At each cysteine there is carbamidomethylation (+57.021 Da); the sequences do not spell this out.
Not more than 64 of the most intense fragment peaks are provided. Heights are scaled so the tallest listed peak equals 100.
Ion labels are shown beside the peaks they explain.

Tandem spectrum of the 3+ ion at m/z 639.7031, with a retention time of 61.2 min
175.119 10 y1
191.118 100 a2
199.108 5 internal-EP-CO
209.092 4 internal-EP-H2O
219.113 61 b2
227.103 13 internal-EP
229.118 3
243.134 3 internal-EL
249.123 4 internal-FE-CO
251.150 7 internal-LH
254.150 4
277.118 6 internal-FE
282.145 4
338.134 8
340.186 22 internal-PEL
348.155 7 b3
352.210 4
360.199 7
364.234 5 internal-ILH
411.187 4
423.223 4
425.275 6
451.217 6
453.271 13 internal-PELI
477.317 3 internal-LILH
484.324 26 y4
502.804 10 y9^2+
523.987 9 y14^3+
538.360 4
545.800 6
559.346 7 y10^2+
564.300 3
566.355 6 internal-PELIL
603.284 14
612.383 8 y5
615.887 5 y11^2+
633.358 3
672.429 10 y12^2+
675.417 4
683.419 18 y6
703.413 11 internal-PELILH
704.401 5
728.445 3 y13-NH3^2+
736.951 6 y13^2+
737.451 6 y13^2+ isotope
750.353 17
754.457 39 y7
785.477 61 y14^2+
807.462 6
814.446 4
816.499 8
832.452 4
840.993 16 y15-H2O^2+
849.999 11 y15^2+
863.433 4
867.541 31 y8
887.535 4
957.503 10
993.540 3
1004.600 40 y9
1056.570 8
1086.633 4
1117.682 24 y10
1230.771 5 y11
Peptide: AFEPELILHLAAQPLVR, 0.99
Mass error: -0.5 ppm | Matched intensity: 79% | Cleavages seen: 13 of 16 | Protein match: CDP-glucose 4,6-dehydratase (rfbG, Q0K7P9) | Location: 82-98 | Neutral mass: 1916.087 Da
Probably mixed in: LPGYQLGVEVIFGADGQR [z=3] - y3 360.199, y6 603.284, y7 750.353, y8 863.433, b9 957.503, b10 1056.570

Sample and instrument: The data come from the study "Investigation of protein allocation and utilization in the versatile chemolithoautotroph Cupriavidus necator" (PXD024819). Species sampled: Cupriavidus necator H16. Conditions of this sample: strain: H16 (DSM 428); genome: GCA_000009285.2; material: whole cells; setting: chemostat steady state; medium: minimal medium, ammonium limitation (fructose carbon source); dilution rate: 0.20 per hour. Peptides were produced with trypsin as the protease. Fragment spectra were generated by HCD and measured on Q Exactive HF.